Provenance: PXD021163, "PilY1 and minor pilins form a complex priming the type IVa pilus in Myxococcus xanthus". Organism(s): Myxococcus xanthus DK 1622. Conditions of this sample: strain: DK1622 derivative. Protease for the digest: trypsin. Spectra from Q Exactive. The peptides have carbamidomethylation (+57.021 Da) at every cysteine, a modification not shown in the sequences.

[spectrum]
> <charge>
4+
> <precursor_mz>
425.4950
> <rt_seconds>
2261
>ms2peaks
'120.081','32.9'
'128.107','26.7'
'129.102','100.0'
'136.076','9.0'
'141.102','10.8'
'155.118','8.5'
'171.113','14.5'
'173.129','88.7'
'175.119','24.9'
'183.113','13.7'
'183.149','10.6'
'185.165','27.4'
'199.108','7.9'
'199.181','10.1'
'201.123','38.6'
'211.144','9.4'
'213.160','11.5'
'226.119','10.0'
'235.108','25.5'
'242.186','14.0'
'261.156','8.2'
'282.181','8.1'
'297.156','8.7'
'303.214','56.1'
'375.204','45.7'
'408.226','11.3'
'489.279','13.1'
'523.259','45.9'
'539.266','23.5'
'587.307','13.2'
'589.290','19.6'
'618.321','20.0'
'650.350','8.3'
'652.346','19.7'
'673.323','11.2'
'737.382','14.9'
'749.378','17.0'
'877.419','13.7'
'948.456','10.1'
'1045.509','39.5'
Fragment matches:
173.13,a2
175.12,y1
183.11,b2-H2O
185.17,int VI-CO
201.12,b2
213.16,int VI
226.12,int PAG
242.19,int LK
282.18,b3-H2O
297.16,int PAGA
303.21,y2
489.28,y4
523.26,y10²⁺
587.31,y11²⁺
618.32,y5
877.42,y8
948.46,y9
1045.51,y10
Best candidate: VTVILKPAGAMEADKR
Probability correct: 0.99
Theoretical neutral mass: 1697.9498 Da | Share of listed intensity explained: 51% | Bonds covered: 9 of 15 | Order not fixed by the main ion series: V1-T2, V3-L5, G9-M11, A13-D14